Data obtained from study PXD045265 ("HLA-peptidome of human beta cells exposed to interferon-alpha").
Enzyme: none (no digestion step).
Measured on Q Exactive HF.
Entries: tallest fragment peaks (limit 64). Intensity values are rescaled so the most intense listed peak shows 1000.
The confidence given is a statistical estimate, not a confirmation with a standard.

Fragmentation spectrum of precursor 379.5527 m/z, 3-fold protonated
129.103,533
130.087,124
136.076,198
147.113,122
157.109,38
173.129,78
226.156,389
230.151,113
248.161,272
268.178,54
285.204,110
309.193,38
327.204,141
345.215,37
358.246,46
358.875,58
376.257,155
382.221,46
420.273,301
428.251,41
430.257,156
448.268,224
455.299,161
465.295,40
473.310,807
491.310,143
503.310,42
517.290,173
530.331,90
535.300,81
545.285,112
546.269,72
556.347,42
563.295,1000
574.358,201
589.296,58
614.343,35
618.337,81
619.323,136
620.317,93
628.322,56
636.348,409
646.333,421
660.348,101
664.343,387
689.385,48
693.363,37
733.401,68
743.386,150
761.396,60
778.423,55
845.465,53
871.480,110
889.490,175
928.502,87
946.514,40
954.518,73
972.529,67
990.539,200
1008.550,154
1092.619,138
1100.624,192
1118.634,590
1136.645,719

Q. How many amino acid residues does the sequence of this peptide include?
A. The peptide has 9 residues.

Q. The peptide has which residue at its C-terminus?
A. K, that is, lysine.

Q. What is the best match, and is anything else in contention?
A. RKYDTPKTK
Match confidence: firm
Alternative assignments: n/a

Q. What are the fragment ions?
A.
  147.113 y1
  248.161 y2
  376.257 y3
  473.310 y4
  574.358 y5
  689.385 y6
  285.204 b2
  448.268 b3
  563.295 b4
  664.343 b5
  761.396 b6
  889.490 b7
  990.539 b8
  129.103 y1-H2O
  130.087 y1-NH3
  230.151 y2-H2O
  358.246 y3-H2O
  455.299 y4-H2O
  556.347 y5-H2O
  268.178 b2-NH3
  430.257 b3-H2O
  545.285 b4-H2O
  546.269 b4-NH3
  646.333 b5-H2O
  743.386 b6-H2O
  871.480 b7-H2O
  972.529 b8-H2O
  420.273 a3
  535.300 a4
  636.348 a5
  733.401 a6
  1136.645 precursor
  226.156 int PK
  309.193 int TPK-H2O
  327.204 int TPK
  428.251 int TPKT
  136.076 Y immonium

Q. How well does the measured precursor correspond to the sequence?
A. Theory gives m/z 379.5523; the error is then +1.2 ppm.